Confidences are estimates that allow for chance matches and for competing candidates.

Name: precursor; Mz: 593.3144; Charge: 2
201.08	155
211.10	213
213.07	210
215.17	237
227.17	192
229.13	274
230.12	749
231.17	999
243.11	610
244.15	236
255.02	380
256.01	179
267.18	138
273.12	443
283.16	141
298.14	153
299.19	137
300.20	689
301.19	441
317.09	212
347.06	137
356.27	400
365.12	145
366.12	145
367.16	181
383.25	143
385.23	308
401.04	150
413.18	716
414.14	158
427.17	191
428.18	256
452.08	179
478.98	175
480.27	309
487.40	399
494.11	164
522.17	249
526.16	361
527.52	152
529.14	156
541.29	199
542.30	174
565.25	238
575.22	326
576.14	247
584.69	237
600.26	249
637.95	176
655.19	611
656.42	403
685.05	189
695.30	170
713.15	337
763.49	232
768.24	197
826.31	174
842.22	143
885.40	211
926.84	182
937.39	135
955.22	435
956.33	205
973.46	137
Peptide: GDGAPMAIIELV, high, 99%
Molecular formula: C52H88N12O17S
Theoretical neutral mass: 1184.6111 Da
Explained intensity: 19%
Cleavages seen: 5 of 11
Protein's organism: Bacillus subtilis
Measured neutral mass: 1184.614 Da
Order taken from the database: G1-G3, P5-M6, I8-E10, L11-V12
Interpreted peaks: y(2) = 231.17, y(8) = 885.40, b(3) = 230.12, b(6) = 529.14, b(7) = 600.26, b(4)-H2O = 283.16, b(8)-H2O = 695.30, b(10)-H2O = 937.39, a(4) = 273.12

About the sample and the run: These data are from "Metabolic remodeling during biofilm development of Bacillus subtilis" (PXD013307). The biological source of the sample is Bacillus subtilis subsp. subtilis NCIB 3610 = ATCC 6051 = DSM 10. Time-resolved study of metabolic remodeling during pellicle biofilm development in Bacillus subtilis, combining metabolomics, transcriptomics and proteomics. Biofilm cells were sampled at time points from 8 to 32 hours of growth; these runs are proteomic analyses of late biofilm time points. Sample details: strain: NCIB 3610; material: pellicle biofilm cells; time: 28 h. Proteolytic enzyme: trypsin. Method used for fragmentation: HCD. Fragment masses are of low resolution, good to about 0.5 m/z.